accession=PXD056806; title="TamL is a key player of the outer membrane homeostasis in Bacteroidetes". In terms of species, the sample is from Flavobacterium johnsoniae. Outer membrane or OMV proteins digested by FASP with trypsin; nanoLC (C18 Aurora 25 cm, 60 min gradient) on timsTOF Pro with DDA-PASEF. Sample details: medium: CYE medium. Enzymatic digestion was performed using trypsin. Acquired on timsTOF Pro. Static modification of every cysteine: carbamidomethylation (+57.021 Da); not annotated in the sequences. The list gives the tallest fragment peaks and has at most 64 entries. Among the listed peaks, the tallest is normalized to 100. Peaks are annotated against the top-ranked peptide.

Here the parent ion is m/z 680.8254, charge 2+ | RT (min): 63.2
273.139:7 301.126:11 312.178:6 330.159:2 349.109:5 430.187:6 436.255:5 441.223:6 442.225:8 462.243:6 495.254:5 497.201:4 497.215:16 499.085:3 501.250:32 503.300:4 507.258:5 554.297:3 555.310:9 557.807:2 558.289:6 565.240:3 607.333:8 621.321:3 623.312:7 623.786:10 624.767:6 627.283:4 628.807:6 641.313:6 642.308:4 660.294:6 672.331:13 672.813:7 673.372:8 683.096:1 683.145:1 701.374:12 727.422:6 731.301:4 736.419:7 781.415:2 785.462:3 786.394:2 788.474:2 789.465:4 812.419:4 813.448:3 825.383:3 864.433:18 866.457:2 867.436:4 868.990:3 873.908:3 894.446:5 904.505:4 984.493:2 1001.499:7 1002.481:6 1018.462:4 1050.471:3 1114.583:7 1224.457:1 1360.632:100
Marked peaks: 312.178 y2+; 441.223 y3+; 554.297 y4+; 701.374 y5+; 864.433 y6+; 1001.499 y7+; 501.250 y7++; 1114.583 y8+; 623.312 y9++; 497.215 b4+; 660.294 b5+
Proposed peptide: DMIHYFIEHR
Estimated probability: 99%
Modified residues: none; Molecular formula: C62H89N17O16S; Calculated mass: 1359.6394 Da; Precursor mass error: -2.3 ppm; Explained intensity: 26%; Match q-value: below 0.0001; Protein: DNA gyrase subunit A (gyrA, A0A1J7BSC7); Residues: 346-355; Neutral mass: 1359.636 Da